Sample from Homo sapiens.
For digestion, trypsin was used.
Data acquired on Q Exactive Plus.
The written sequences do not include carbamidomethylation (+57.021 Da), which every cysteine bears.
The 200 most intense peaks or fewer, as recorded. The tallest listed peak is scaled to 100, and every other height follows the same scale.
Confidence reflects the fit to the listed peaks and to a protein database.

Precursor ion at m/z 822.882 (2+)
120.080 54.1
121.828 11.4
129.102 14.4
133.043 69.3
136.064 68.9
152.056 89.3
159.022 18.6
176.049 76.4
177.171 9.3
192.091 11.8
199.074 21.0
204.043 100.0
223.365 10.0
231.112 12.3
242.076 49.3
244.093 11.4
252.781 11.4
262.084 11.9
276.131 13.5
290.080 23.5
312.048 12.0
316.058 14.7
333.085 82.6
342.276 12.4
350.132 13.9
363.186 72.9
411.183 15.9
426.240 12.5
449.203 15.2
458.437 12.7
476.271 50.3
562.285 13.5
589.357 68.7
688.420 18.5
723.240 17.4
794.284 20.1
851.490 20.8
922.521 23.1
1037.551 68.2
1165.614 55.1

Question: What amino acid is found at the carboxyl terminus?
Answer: K (lysine).

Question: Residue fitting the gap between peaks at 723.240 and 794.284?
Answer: With a residue mass of 71.037, alanine (A) matches the gap of 71.044.

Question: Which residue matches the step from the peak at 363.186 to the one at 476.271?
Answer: Measured gap 113.085 versus residue mass 113.084: a match to leucine or isoleucine (L/I).

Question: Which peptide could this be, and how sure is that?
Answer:
1. (+43.01)-CEFQDAYVLLSEK, highly likely

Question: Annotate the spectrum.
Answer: 363.186 (y3+) | 476.271 (y4+) | 589.357 (y5+) | 688.420 (y6+) | 851.490 (y7+) | 426.240 (y7++) | 922.521 (y8+) | 1037.551 (y9+) | 1165.614 (y10+) | 204.043 (b1+) | 333.085 (b2+) | 723.240 (b5+) | 794.284 (b6+) | 129.102 (y1-H2O+) | 176.049 (a1+) | 244.093 (int. QD) | 276.131 (int. FQ) | 350.132 (int. DAY) | 449.203 (int. DAYV) | 120.080 (imm F) | 133.043 (imm C(cam))

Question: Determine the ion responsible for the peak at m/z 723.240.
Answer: m/z: 723.240 | Ion: b5+ | Description: the first 5 residues (CEFQD), charge 1+

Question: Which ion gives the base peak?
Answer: m/z: 204.043 | Ion: b1+ | Description: the first residue (C), charge 1+